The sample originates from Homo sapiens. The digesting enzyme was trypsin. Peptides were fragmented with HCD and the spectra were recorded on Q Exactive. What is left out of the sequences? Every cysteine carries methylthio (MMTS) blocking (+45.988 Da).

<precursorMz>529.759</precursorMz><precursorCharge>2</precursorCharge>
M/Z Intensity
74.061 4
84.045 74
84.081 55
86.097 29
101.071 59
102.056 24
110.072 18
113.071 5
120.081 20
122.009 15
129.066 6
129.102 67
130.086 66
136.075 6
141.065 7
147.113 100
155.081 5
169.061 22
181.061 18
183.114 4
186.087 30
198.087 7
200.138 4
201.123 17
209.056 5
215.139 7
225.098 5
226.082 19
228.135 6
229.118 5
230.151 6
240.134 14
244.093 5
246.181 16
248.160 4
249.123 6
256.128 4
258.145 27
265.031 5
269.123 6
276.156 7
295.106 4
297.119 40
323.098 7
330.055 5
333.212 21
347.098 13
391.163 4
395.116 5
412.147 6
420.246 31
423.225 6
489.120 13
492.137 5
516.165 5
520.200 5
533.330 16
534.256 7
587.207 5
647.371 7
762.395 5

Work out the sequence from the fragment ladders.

For the precursor at m/z 529.759 in charge state 2+, the neutral mass is 1057.503 Da.

In the y series, reading runs from the C-terminus and begins at water plus a proton (19.018):
y1 147.113: +128.095 = K
y2 246.181: +99.068 = V
y3 333.212: +87.031 = S
y4 420.246: +87.034 = S
y5 533.330: +113.084 = L/I
y6 647.371: +114.041 = N
y7 762.395: +115.024 = D
Difference between MH+ and the last y ion: 296.12 = a gap that this step does not resolve

b-ion ladder, read starting at the N-terminus, from a single proton (1.007):
b? 169.061: +168.054 = a gap that this step does not resolve
b? 297.119: +128.058 = Q
b? 412.147: +115.028 = D

These steps get as far as <168.054>QDNLSSVK, leaving the gaps open. L = Leu or Ile.

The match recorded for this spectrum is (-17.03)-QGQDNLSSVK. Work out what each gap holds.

168.054: (-17.03)-QG, 168.053 by calculation
Whole peptide: calculated 1057.504 Da, measured 1057.503.

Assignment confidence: high
Peaks accounted for: {"84.045": "a1", "84.081": "immonium K-NH3", "86.097": "immonium L/I", "101.071": "immonium Q", "129.102": "y1-H2O", "130.086": "y1-NH3", "141.065": "a2", "147.113": "y1", "169.061": "b2", "183.114": "int(LS-H2O)", "186.087": "int(GQ)", "200.138": "int(NL-CO)", "201.123": "int(LS)", "228.135": "int(NL)", "244.093": "int(QD)", "246.181": "y2", "269.123": "a3", "297.119": "b3", "333.212": "y3", "395.116": "b4-NH3", "412.147": "b4", "420.246": "y4", "533.330": "y5", "647.371": "y6", "762.395": "y7"}